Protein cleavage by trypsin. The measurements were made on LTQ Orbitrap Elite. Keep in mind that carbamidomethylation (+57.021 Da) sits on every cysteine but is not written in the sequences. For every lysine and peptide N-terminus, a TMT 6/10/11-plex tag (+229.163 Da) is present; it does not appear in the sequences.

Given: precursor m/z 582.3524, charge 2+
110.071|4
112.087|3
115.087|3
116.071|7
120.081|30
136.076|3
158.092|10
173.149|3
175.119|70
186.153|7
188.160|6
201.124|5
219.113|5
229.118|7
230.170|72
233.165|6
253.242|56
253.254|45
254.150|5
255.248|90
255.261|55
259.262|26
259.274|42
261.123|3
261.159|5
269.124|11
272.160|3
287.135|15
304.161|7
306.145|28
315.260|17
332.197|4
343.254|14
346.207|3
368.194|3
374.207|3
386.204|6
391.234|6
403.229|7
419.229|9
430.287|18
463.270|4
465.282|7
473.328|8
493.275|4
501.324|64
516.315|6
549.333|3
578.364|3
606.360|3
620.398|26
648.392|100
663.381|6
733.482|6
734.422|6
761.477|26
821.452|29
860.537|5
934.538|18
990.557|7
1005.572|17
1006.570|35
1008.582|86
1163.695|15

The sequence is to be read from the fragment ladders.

For the precursor at m/z 582.3524 in charge state 2+, the neutral mass is 1162.690 Da.

y series read C-terminus first; origin at water plus a proton (19.018):
y1 175.119: +156.101 = R
y2 304.161: +129.042 = E
y3 403.229: +99.068 = V
y4 516.315: +113.086 = L/I
y5 663.381: +147.066 = F
y6 734.422: +71.041 = A
y7 821.452: +87.030 = S
MH+ minus the last y ion: 342.25 = L/I with the terminal +229.16

From the N-terminus, the b series, with one proton (1.007) as its origin:
b1 343.254: +342.247 = L/I with the terminal +229.16
b2 430.287: +87.033 = S
b3 501.324: +71.037 = A
b4 648.392: +147.068 = F
b5 761.477: +113.085 = L/I
b6 860.537: +99.060 = V
The last b ion falls 285.15 short of MH+ minus water, which corresponds to possibly E + R, or V + W (order not shown)

The matched peptide reads LSAFIVER and has a calculated mass of 1162.691 Da. Caveat: nothing in these steps tells L from I.

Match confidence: very high, 99%
Marked peaks:
| m/z | ion |
|---|---|
| 648.39 | b4 |
| 230.17 | tag ion |
| 175.12 | y1 |
| 501.32 | b3 |
| 120.08 | F immonium |
| 821.45 | y7 |
| 306.15 | SAF internal |
| 620.40 | a4 |
| 761.48 | b5 |
| 430.29 | b2 |
| 315.26 | a1 |
| 1163.70 | parent |
| 287.14 | y2-NH3 |
| 343.25 | b1 |
| 158.09 | y1-NH3 |
| 419.23 | SAFI internal |
| 473.33 | a3 |
| 403.23 | y3 |
| 304.16 | y2 |
| 663.38 | y5 |
| 386.20 | y3-NH3 |
| 733.48 | a5 |
| 516.32 | y4 |
| 734.42 | y6 |
| 860.54 | b6 |
| 332.20 | y5^2 |
| 112.09 | R-NH3 immonium |